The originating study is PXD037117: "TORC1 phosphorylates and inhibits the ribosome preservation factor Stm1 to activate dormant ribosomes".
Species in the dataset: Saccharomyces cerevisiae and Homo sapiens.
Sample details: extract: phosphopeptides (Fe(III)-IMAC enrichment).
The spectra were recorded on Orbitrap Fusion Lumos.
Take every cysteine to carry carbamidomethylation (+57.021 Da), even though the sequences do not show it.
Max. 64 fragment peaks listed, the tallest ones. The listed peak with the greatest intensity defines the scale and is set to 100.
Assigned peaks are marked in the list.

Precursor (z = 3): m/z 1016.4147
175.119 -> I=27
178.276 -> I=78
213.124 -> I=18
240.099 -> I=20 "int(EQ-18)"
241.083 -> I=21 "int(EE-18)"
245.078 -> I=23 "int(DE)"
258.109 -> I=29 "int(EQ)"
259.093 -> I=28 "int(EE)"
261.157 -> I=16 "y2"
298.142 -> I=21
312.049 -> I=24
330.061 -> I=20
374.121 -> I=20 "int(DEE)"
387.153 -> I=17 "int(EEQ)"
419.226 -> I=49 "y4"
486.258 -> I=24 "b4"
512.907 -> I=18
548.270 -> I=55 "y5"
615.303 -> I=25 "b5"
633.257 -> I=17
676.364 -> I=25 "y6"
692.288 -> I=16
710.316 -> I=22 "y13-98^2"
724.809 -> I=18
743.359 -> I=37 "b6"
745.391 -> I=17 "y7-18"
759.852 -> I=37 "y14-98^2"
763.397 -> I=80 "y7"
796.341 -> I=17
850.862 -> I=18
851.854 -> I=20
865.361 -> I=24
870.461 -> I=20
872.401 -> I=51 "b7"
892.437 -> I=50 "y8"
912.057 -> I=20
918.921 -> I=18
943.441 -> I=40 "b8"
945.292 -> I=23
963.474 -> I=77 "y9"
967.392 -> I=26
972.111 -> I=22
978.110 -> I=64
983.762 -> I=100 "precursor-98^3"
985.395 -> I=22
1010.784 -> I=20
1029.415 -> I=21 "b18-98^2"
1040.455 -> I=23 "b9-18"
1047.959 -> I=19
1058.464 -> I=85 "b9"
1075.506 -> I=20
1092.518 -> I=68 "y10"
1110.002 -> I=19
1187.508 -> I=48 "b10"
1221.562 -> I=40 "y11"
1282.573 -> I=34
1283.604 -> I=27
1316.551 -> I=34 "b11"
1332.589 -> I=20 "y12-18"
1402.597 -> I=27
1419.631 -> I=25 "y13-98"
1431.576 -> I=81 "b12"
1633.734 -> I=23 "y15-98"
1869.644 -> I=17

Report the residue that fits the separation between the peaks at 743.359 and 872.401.
The gap comes to 129.042. The residue that fits is glutamate (E), residue mass 129.043.

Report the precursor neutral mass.
From (m/z − 1.00728) × 3 we get 3046.222 Da.

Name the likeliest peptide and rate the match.
- KVEEEQEADEEDVS(ph)EEEAESKEGTNK (prob. 99%)

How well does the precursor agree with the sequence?
Theory gives m/z 1016.4173; the error is then -2.5 ppm.

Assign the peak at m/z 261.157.
The annotation at m/z 261.157 is y2, which stands for the last 2 residues (NK), charge 1+.

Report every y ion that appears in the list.
y2, y4, y5, y6, y7, y8, y9, y10 and y11.